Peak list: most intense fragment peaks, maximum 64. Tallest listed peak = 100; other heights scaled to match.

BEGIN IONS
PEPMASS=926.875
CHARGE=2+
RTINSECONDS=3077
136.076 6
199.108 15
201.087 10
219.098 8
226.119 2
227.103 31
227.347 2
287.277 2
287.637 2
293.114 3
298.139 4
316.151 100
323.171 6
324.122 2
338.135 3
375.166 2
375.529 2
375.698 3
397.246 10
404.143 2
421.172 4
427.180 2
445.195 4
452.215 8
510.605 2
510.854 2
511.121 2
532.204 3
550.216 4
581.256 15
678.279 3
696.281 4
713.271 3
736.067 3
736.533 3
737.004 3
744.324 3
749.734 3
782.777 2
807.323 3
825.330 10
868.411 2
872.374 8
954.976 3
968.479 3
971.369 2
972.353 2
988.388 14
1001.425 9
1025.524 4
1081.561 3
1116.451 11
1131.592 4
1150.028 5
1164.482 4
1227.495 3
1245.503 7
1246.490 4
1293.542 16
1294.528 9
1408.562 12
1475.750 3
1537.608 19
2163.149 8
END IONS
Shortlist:
- EDPPQEEYQEYEPEA 0.99
Elemental formula: C80H109N17O34; Share of listed intensity explained: 69%; Backbone bonds with an ion: 8 of 14; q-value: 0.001; Protein: Beta-synuclein (SNCB, Q16143); Location: 120-134; Order taken from the database: E1-E6, E14-A15
Annotated peaks:
Imm-Y: 136.076
internal-EP-CO: 199.108
y2-H2O: 201.087
y2: 219.098
internal-PQ: 226.119
internal-EP: 227.103
internal-EY: 293.114
y3-H2O: 298.139
y3: 316.151
internal-PPQ: 323.171
b3-H2O: 324.122
b4-H2O: 421.172
y4-H2O: 427.180
y4: 445.195
internal-PPQE: 452.215
b5-NH3: 550.216
internal-PPQEE: 581.256
b6-H2O: 678.279
b6: 696.281
internal-PPQEEY: 744.324
b7-H2O: 807.323
b7: 825.330
b8-NH3: 971.369
b8: 988.388
b9: 1116.451
b10-H2O: 1227.495
b10: 1245.503
b11: 1408.562
b12: 1537.608

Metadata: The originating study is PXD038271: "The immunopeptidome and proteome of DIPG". The sample comes from Homo sapiens. Sample details: strain: SU-DIPG35; material: cultured cells; health: diffuse intrinsic pontine glioma; medium: tumor stem medium; extract: HLA-A2 peptide pull-down (BB7.2); method: Q Exactive Plus, nanoLC-MS/MS DDA. Prep note: protease digestion skipped.